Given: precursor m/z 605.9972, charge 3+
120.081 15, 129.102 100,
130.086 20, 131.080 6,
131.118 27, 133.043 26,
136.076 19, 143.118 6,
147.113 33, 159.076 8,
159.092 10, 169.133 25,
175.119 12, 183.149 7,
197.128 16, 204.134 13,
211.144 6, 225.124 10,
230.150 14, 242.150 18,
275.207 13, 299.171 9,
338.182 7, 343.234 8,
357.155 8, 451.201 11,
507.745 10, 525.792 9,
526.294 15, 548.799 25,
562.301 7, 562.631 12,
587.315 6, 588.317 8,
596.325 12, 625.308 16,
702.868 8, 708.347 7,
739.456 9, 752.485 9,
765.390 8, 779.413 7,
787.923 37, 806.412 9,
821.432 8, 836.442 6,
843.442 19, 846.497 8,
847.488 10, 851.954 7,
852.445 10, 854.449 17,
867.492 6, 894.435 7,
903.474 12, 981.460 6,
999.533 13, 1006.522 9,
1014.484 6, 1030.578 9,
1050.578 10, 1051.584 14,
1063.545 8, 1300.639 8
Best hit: IQGLMDKYDHNLLKK
Est. probability: 0.99
Formula: C81H134N22O23S | Intensity explained: 38% | Bonds covered: 9 of 14 | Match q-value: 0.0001 | Protein: Fibrinogen C-terminal domain-containing protein (fga, A0A8C4DM08) | Organism: Dicentrarchus labrax | Observed mass: 1814.970 Da | Order not shown by the fragments: M5-K7, H10-L13
Peak identities:
120.081 15 [?], 129.102 100 [y1-H2O+],
130.086 20 [y1-NH3+], 131.080 6 [?],
131.118 27 [?], 133.043 26 [?],
136.076 19 [immonium Y], 143.118 6 [?],
147.113 33 [y1+], 159.076 8 [?],
159.092 10 [?], 169.133 25 [?],
175.119 12 [?], 183.149 7 [?],
197.128 16 [?], 204.134 13 [?],
211.144 6 [?], 225.124 10 [b2-NH3+],
230.150 14 [?], 242.150 18 [b2+],
275.207 13 [y2+], 299.171 9 [b3+],
338.182 7 [?], 343.234 8 [?],
357.155 8 [?], 451.201 11 [?],
507.745 10 [?], 525.792 9 [?],
526.294 15 [?], 548.799 25 [?],
562.301 7 [?], 562.631 12 [?],
587.315 6 [?], 588.317 8 [?],
596.325 12 [?], 625.308 16 [?],
702.868 8 [y11++], 708.347 7 [?],
739.456 9 [?], 752.485 9 [y6+],
765.390 8 [?], 779.413 7 [y13-NH3++],
787.923 37 [y13++], 806.412 9 [?],
821.432 8 [?], 836.442 6 [?],
843.442 19 [y14-NH3++], 846.497 8 [?],
847.488 10 [?], 851.954 7 [y14++],
852.445 10 [?], 854.449 17 [?],
867.492 6 [y7+], 894.435 7 [?],
903.474 12 [?], 981.460 6 [?],
999.533 13 [?], 1006.522 9 [?],
1014.484 6 [?], 1030.578 9 [y8+],
1050.578 10 [?], 1051.584 14 [?],
1063.545 8 [?], 1300.639 8 [?]

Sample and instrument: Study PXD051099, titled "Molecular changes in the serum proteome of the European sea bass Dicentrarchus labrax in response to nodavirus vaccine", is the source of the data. Taxon: Dicentrarchus labrax. The sample: material: blood serum. Protease: trypsin. The instrument was Orbitrap Exploris 480.